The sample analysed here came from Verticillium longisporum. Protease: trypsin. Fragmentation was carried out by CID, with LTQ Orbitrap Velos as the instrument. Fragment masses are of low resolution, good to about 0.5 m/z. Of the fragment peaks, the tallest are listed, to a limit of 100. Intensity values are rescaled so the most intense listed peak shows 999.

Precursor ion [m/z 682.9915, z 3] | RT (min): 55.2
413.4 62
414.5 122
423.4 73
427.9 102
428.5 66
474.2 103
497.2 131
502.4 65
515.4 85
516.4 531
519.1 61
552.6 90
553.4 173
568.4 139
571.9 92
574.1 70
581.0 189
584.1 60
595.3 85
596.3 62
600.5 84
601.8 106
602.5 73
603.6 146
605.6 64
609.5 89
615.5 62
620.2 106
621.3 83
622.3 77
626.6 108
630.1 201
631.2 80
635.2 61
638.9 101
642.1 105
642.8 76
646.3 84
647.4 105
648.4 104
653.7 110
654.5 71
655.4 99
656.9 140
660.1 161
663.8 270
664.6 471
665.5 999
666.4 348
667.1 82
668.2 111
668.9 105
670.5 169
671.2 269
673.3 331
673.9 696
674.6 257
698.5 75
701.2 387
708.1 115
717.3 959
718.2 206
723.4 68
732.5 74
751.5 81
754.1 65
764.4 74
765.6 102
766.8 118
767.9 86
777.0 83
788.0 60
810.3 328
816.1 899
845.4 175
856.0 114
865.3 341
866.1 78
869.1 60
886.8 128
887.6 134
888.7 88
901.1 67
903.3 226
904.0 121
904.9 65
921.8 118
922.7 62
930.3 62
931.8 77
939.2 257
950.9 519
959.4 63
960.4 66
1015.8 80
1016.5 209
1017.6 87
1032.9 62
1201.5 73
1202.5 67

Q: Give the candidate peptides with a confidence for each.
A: {"GIAWSSVWEWQGGENNVK": "99%"}

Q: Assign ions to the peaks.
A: 474.2 -> y4+, 516.4 -> y9++, 581.0 -> y10++, 601.8 -> b10++, 673.9 -> y11++, 717.3 -> y7+, 718.2 -> y7+ iso1, 766.8 -> y13++, 810.3 -> y14++, 845.4 -> y8+, 939.2 -> y16++, 950.9 -> b17++, 1016.5 -> b9+, 1017.6 -> b9+ iso1

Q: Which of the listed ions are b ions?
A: b9, b10 and b17.

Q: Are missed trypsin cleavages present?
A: None present.

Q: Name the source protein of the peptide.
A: Endoglucanase cel12B like protein (HYQ45_002831, A0A8I2ZZ79), residues 52 to 69.

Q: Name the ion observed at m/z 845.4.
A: At m/z 845.4: y8+, corresponding to the last 8 residues (QGGENNVK), charge 1+.